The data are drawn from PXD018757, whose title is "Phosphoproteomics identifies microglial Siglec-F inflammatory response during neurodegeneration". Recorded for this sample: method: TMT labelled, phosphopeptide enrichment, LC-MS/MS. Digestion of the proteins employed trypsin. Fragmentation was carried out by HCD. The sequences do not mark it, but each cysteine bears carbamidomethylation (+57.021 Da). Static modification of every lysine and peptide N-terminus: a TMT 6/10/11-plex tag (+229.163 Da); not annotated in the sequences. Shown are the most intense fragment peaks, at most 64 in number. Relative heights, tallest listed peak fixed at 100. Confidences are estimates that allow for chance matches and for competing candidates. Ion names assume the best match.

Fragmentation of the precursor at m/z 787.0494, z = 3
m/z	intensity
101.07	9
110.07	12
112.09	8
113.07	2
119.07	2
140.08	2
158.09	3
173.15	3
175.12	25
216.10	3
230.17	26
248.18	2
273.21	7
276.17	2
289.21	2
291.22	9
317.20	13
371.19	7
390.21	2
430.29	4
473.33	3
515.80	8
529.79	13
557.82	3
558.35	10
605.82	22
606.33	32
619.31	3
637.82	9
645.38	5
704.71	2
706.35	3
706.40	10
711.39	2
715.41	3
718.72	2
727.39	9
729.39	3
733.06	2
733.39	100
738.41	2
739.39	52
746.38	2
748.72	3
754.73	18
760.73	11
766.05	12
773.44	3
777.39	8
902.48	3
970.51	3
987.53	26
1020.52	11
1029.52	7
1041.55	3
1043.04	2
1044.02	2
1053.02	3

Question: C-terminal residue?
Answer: Arginine [R].

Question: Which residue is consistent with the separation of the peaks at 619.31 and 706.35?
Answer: gap=87.04; residue=serine (S); residue mass=87.03

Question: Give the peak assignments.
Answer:
- y1 +R, 175.12
- y3 +SQ, 390.21
- y5 +TQ, 619.31
- y6 +S, 706.35
- y7 +A, 777.39
- y9 +PL, 987.53
- b1 +S, 317.20
- b2 +L, 430.29
- b3 +Q, 558.35
- b4 +S, 645.38
- b5 +Q, 773.44
- b6 +E, 902.48
- b7++ +R, 529.79
- y1-NH3, 158.09
- y9-NH3, 970.51
- b7-NH3, 1041.55
- b9-H3PO4++, 637.82
- b17-H3PO4++, 1044.02
- a1, 289.21
- imm(Q), 101.07
- imm(R-NH3), 112.09
- cleaved tag, 230.17

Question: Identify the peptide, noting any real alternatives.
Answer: SLQSQERM[Oxidation]S[Phospho]PLASTQSQR
Est. probability: 99%

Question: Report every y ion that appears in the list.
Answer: y1, y3, y5, y6, y7 and y9.

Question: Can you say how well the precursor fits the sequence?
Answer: By calculation the m/z is 787.0473, which means an error of +2.6 ppm.

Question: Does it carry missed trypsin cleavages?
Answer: Missed sites: 1, after R7.